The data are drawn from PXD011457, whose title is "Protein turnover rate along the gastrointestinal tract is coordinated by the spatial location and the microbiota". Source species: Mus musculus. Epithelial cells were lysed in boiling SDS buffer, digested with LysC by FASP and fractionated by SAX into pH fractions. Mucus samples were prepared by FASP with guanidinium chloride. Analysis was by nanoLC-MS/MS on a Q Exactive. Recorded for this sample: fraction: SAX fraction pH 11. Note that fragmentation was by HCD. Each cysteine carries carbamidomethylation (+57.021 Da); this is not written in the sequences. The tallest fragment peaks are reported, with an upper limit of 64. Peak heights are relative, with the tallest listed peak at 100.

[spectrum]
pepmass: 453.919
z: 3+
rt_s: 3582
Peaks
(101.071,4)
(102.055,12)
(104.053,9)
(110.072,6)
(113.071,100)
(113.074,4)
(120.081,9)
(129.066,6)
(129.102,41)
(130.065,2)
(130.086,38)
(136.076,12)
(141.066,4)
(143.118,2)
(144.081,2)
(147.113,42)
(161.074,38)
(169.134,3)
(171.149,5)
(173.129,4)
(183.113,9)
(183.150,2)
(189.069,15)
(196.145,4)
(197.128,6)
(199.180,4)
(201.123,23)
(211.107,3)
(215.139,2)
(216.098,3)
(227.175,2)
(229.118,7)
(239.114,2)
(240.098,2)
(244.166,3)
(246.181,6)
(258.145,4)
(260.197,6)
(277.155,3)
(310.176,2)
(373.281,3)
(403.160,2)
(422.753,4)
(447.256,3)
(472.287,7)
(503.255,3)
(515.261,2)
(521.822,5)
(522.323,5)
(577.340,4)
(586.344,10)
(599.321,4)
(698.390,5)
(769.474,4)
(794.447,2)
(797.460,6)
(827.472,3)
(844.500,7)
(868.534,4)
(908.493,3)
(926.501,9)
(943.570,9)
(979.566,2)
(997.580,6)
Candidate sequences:
#1 GMEVVQRISNVK [very high]
Molecular formula: C57H102N18O18S | Explained intensity: 46% | Backbone bonds with an ion: 7 of 11 | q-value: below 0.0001 | Residues whose order the peaks leave open: G1-M2, Q6-I8, S9-N10
Annotated peaks: [(147.11, "y1"), (246.18, "y2"), (447.26, "y4"), (844.50, "y7"), (422.75, "y7++"), (943.57, "y8"), (472.29, "y8++"), (521.82, "y9++"), (586.34, "y10++"), (189.07, "b2"), (129.10, "y1-H2O"), (130.09, "y1-NH3"), (827.47, "y7-NH3"), (577.34, "y10-H2O++"), (161.07, "a2"), (101.07, "imm(Q)"), (102.06, "imm(E)"), (104.05, "imm(M)"), (522.32, "y9++ M+1")]